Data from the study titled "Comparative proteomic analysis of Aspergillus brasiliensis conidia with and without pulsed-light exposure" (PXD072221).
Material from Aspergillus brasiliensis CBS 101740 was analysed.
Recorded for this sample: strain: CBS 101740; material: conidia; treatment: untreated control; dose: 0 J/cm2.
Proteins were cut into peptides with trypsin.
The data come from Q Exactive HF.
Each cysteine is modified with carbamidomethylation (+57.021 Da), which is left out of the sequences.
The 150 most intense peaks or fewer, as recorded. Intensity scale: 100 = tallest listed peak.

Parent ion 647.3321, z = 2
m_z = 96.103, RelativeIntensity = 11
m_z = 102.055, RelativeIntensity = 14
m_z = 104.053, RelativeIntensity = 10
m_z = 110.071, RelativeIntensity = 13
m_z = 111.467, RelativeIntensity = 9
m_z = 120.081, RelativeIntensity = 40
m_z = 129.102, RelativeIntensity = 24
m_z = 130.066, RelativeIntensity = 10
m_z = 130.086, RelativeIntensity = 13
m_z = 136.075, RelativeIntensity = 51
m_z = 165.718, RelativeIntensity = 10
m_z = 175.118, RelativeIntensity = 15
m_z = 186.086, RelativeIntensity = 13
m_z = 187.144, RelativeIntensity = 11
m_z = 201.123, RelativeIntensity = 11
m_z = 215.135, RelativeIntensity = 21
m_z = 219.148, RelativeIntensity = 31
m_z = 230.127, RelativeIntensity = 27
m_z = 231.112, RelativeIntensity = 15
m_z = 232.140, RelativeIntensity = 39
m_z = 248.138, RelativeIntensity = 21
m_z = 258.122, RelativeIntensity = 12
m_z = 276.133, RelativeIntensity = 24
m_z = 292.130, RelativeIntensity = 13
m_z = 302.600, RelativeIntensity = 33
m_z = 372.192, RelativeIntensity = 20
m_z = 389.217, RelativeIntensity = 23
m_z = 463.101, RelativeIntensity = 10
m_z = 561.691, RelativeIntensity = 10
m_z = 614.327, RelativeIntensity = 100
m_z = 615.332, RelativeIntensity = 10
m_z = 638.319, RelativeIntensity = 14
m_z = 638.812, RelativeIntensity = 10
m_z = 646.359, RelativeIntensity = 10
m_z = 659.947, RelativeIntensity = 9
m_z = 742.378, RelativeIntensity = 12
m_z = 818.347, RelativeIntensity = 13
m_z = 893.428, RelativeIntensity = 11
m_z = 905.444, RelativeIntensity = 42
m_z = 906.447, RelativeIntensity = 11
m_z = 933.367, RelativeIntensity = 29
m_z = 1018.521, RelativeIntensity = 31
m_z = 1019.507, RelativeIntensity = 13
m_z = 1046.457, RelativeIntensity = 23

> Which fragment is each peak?
175.12 y1 +R, 232.14 y2 +G, 614.33 y6, 742.38 y7 +Q, 905.44 y8 +Y, 1018.52 y9 +L, 276.13 b2 +QF, 389.22 b3 +L, 258.12 b2-H2O, 372.19 b3-NH3, 248.14 a2, 638.32 p-H2O 2+, 638.81 p-NH3 2+, 292.13 YQ internal, 120.08 F immonium, 136.08 Y immonium, 615.33 y6 isotope, 906.45 y8 isotope

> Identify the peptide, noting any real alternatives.
#1 QFLYQPGLDGR: 0.99